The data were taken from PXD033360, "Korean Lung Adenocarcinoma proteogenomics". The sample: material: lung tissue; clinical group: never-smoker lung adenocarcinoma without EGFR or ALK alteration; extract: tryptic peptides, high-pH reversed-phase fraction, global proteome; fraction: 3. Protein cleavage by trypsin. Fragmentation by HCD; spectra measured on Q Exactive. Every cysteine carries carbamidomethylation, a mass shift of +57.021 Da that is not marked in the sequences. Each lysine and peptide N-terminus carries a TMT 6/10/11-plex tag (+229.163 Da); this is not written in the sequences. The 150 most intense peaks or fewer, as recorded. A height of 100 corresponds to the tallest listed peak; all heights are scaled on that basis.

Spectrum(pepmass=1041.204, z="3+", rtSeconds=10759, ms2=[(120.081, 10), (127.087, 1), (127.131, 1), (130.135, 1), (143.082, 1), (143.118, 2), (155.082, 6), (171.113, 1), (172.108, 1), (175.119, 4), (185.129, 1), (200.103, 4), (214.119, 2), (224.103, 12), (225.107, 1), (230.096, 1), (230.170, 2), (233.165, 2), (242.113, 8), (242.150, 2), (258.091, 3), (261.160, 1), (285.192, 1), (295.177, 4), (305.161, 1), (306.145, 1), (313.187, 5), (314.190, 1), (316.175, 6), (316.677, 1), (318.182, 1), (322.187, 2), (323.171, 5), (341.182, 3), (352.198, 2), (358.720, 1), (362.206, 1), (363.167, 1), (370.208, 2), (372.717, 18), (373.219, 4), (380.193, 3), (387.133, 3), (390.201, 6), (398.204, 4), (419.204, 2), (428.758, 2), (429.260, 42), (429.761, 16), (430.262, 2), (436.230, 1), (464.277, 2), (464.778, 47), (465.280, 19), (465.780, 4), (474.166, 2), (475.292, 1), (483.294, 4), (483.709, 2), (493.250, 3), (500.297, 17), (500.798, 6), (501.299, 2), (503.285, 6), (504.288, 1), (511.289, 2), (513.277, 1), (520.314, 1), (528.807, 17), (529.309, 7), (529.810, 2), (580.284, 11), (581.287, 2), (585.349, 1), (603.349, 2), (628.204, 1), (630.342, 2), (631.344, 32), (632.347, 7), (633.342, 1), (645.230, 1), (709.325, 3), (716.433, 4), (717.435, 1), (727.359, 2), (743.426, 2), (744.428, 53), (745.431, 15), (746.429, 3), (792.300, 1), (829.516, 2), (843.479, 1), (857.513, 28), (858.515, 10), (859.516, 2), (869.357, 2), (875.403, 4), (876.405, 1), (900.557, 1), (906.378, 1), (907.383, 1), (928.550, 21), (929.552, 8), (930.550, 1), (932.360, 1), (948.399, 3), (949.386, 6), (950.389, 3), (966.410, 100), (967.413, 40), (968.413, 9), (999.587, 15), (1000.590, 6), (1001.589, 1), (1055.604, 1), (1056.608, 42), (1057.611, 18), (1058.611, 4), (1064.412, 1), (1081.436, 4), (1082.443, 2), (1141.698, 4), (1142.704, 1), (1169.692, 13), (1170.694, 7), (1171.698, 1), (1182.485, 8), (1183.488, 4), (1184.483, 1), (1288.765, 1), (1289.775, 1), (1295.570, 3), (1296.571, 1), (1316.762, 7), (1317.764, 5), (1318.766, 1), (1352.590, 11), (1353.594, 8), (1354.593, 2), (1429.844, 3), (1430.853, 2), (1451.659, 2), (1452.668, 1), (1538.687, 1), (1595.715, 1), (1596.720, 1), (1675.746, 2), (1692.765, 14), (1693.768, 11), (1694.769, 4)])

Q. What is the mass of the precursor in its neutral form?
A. Evaluating 3 × (m/z − 1.00728) gives 3120.590 Da.

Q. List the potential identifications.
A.
1) CLQILAAGLFLPGSVGITDPCESGNFR: 0.99

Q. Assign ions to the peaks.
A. imm(F) (120.081); internal PG-CO (127.087); tag reporter (127.131); tag reporter (130.135); internal AA (143.082); internal GL-CO (143.118); internal PG (155.082); internal GL (171.113); y1 (175.119); internal LA (185.129); internal AAG (200.103); internal PGS-H2O (224.103); internal PGS-H2O+i (225.107); internal PC-CO (230.096); tag ion (230.170); internal LF-CO (233.165); internal PGS (242.113); internal LQ (242.150); internal PC (258.091); internal LF (261.160); y2-NH3 (305.161); internal LAAG (313.187); internal LAAG+i (314.190); internal GLF (318.182); y2 (322.187); internal PGSV (341.182); a1 (362.206); internal PCE (387.133); b1 (390.201); internal PGSVG (398.204); y3-NH3 (419.204); y3 (436.230); internal TDPC (474.166); a2 (475.292); y8^2 (483.709); y4 (493.250); b2 (503.285); b2+i (504.288); internal PGSVGI (511.289); y5 (580.284); y5+i (581.287); a3 (603.349); b3 (631.344); b3+i (632.347); internal PCESGN (645.230); y6 (709.325); a4 (716.433); a4+i (717.435); b4 (744.428); b4+i (745.431); b4+2i (746.429); a5 (829.516); b5 (857.513); b5+i (858.515); b5+2i (859.516); y7 (869.357); a6 (900.557); b6 (928.550); b6+i (929.552); b6+2i (930.550); y8-H2O (948.399); y8-NH3 (949.386); y8-NH3+i (950.389); y8 (966.410); y8+i (967.413); y8+2i (968.413); b7 (999.587); b7+i (1000.590); b7+2i (1001.589); b8 (1056.608); b8+i (1057.611); b8+2i (1058.611); y9-NH3 (1064.412); y9 (1081.436); y9+i (1082.443); a9 (1141.698); a9+i (1142.704); b9 (1169.692); b9+i (1170.694); b9+2i (1171.698); y10 (1182.485); y10+i (1183.488); y10+2i (1184.483); a10 (1288.765); a10+i (1289.775); y11 (1295.570); y11+i (1296.571); b10 (1316.762); b10+i (1317.764); b10+2i (1318.766); y12 (1352.590); y12+i (1353.594); y12+2i (1354.593); b11 (1429.844); b11+i (1430.853); y13 (1451.659); y13+i (1452.668); y14 (1538.687); y15 (1595.715); y15+i (1596.720); y16-NH3 (1675.746); y16 (1692.765); y16+i (1693.768); y16+2i (1694.769)

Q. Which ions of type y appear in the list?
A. y1, y2, y3, y4, y5, y6, y7, y8, y9, y10, y11, y12, y13, y14, y15 and y16.

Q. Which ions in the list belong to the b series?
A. b1, b2, b3, b4, b5, b6, b7, b8, b9, b10 and b11.